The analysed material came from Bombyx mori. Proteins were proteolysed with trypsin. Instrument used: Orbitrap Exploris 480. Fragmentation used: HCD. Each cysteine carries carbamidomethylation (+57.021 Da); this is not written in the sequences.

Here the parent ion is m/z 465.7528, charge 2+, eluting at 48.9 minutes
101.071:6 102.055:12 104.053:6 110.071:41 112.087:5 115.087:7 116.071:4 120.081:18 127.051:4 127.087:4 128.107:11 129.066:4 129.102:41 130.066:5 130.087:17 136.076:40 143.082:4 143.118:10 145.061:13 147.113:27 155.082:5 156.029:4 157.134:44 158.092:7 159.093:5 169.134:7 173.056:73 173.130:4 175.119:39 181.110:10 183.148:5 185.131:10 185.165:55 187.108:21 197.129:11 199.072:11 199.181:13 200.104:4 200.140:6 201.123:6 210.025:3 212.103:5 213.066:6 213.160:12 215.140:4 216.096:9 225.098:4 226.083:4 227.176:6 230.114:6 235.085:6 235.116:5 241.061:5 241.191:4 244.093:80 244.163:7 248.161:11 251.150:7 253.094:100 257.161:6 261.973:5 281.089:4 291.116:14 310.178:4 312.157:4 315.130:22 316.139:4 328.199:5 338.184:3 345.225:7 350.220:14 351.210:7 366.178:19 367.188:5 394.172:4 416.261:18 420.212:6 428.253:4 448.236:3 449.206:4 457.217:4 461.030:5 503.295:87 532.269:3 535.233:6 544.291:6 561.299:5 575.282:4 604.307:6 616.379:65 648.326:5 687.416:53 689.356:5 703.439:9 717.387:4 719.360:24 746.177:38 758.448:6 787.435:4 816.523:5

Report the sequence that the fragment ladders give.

Precursor record: m/z 465.7528 | charge 2+ | neutral mass 929.491 Da.

Series: y; read from: C-terminus; start: water plus a proton (19.018):
y1 175.119: +156.101 = R
y3 345.225: +170.106 = a gap that could be A + V, or G + L/I
y4 416.261: +71.036 = A
y5 503.295: +87.034 = S
y6 616.379: +113.084 = L/I
y7 687.416: +71.037 = A
y8 758.448: +71.032 = A
Beyond the last y ion, up to the whole peptide (MH+): 172.05 = a gap that could be D + G

b ladder, starting at 1.007 for a proton, read from the N-terminus:
b2 173.056: +172.049 = a gap that could be D + G
b3 244.093: +71.037 = A
b4 315.130: +71.037 = A

From these steps alone: [172.049]AALSA[170.106]R. L = Leu or Ile.

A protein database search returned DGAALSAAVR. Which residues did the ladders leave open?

172.049: DG, 172.048 by calculation
170.106: AV, 170.106 by calculation
Whole peptide: calculated 929.493 Da, measured 929.491.

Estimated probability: 99%
Marked peaks:
503.295 → y5
244.093 → b3
173.056 → b2
616.379 → y6
687.416 → y7
175.119 → y1
315.130 → b4
416.261 → y4
145.061 → a2
216.096 → a3
345.225 → y3
158.092 → y1-17
257.161 → y2-17
758.448 → y8
230.114 → SAA internal
212.103 → SAA-18 internal
112.087 → Imm-R-17
328.199 → y3-17
226.083 → b3-18
200.104 → GAA internal